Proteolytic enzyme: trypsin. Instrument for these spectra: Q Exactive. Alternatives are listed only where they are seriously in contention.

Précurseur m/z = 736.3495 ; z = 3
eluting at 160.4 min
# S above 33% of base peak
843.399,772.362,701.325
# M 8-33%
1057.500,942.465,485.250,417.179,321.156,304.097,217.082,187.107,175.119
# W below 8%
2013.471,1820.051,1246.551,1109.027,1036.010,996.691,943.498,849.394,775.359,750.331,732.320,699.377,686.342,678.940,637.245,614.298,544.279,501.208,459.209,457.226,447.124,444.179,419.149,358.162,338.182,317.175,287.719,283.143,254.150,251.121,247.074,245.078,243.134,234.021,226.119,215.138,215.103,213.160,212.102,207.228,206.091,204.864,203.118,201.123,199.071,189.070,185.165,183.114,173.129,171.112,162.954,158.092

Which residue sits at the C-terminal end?
Arginine, R.

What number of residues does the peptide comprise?
The peptide has 20 residues.

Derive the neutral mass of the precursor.
Neutral mass = 3 × (m/z − 1.00728) = 2206.027 Da.

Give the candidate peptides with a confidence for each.
AGYTDEIVIGMDVAASEFYR - secure, 99%

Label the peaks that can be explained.
- 158.092: y1-17
- 171.112: IG internal
- 175.119: y1
- 185.165: IV-28 internal
- 187.107: DV-28 internal
- 189.070: GM internal
- 199.071: TD-18 internal
- 213.160: IV internal
- 215.103: DV internal
- 215.138: EI-28 internal
- 217.082: TD internal
- 243.134: EI internal
- 245.078: DE internal
- 247.074: MD internal
- 304.097: GMD internal
- 321.156: y2-17
- 338.182: y2
- 358.162: DEI internal
- 417.179: IGMD internal
- 457.226: DEIV internal
- 459.209: TDEI internal
- 485.250: y3
- 614.298: y4
- 637.245: b6
- 701.325: y5
- 732.320: b7-18
- 750.331: b7
- 772.362: y6
- 843.399: y7
- 849.394: b8
- 942.465: y8
- 1057.500: y9

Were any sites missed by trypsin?
None present.

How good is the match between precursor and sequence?
Error in ppm: +0.6 (calculated m/z 736.3490).

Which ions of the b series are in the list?
b6, b7 and b8.

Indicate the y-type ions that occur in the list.
y1, y2, y3, y4, y5, y6, y7, y8 and y9.